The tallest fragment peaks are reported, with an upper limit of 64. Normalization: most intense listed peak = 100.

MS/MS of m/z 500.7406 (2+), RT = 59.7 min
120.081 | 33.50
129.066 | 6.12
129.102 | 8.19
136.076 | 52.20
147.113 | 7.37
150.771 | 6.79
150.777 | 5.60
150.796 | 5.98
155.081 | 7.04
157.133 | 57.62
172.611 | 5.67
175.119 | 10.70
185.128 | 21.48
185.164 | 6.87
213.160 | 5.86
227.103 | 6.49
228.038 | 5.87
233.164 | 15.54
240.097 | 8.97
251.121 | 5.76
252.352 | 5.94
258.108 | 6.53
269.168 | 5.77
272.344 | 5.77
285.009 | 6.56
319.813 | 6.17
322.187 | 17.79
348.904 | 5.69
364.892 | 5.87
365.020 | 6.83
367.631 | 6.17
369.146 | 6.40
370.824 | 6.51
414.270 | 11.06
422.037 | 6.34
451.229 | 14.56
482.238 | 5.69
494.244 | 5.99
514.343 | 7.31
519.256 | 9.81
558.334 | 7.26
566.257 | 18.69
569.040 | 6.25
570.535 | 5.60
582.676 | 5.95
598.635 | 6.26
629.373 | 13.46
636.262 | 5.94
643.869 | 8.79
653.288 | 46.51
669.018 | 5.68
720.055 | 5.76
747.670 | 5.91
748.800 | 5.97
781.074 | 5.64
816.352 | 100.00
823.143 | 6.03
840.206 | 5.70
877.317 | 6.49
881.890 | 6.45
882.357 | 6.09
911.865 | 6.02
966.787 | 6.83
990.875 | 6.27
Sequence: ALYSDEFR, 99%
Modifications: none; Elemental formula: C45H65N11O15; Monoisotopic mass: 999.4662 Da; Taxon: Chlamydomonas reinhardtii
Peak annotations: F immonium (120.081), Y immonium (136.076), a2 (157.133), y1 (175.119), b2 (185.128), y2 (322.187), y3 (451.229), y4 (566.257), y5-NH3 (636.262), y5 (653.288), y6 (816.352)

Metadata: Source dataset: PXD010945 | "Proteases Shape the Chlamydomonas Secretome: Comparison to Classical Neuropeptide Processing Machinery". Origin (species): Chlamydomonas reinhardtii. The peptides result from digestion with trypsin. Which instrument? Orbitrap Fusion.